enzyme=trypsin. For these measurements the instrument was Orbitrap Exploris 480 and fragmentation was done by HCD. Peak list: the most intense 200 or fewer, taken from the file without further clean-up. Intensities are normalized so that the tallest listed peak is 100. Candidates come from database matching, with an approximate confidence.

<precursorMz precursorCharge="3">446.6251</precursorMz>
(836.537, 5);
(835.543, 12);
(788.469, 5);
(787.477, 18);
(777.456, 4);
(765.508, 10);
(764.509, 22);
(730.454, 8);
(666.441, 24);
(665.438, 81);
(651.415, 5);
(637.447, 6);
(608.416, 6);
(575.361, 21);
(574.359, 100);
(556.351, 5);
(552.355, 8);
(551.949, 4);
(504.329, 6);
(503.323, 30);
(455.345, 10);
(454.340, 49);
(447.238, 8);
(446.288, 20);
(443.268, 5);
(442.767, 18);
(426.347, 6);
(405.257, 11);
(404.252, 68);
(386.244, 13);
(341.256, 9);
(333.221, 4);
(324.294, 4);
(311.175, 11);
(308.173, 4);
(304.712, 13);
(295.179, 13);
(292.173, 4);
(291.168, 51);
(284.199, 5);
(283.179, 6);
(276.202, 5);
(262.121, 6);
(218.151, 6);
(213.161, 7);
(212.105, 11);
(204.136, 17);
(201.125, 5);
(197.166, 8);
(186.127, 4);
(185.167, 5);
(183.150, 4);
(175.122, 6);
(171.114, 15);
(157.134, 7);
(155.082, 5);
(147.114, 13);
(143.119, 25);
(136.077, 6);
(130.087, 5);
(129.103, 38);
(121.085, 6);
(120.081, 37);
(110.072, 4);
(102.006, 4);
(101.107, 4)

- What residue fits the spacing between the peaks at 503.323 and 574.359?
  Gap of 71.036 observed, consistent with residue mass 71.037 for alanine (A).

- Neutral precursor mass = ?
  1336.853 Da, which is the difference m/z − 1.00728 multiplied by 3.

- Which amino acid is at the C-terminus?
  The residue is lysine (K).

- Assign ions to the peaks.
    147.114 y1
  204.136 y2
  291.168 y3
  404.252 y4
  503.323 y5
  574.359 y6
  730.454 y8
  787.477 y9
  442.767 y10^2+
  341.256 b3
  454.340 b4
  276.202 b5^2+
  608.416 b6
  304.712 b6^2+
  665.438 b7
  333.221 b7^2+
  764.509 b8
  835.543 b9
  129.103 y1-H2O
  130.087 y1-NH3
  186.127 y2-H2O
  386.244 y4-H2O
  556.351 y6-H2O
  101.107 a1
  426.347 a4
  637.447 a7
  143.119 int VA-CO
  155.082 int PG
  171.114 int VA
  185.167 int VI-CO
  201.125 int LS
  212.105 int PGG
  213.161 int VI
  284.199 int AVL
  311.175 int PGGV
  292.173 y3 isotope
  405.257 y4 isotope
  443.268 y10^2+ isotope
  455.345 b4 isotope
  504.329 y5 isotope
  575.361 y6 isotope
  666.441 b7 isotope
  765.508 b8 isotope

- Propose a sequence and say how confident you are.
  KVIIPGGVAVLSGK
Estimated confidence: 99%

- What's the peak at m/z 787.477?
  The peak at m/z 787.477 comes from y9, that is, the last 9 residues (GGVAVLSGK), charge 1+.

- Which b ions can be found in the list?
  b3, b4, b5, b6, b7, b8 and b9.

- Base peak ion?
  The signal at m/z 574.359 corresponds to y6, namely the last 6 residues (AVLSGK), charge 1+.

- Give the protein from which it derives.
  CO-methylating acetyl-CoA synthase corrinoid iron-sulfur protein large subunit (SAMN02745218_02302, A0A1M5BT36, Desulfofundulus australicus), residues 403 to 416; it is shared, with other genes numbering 2.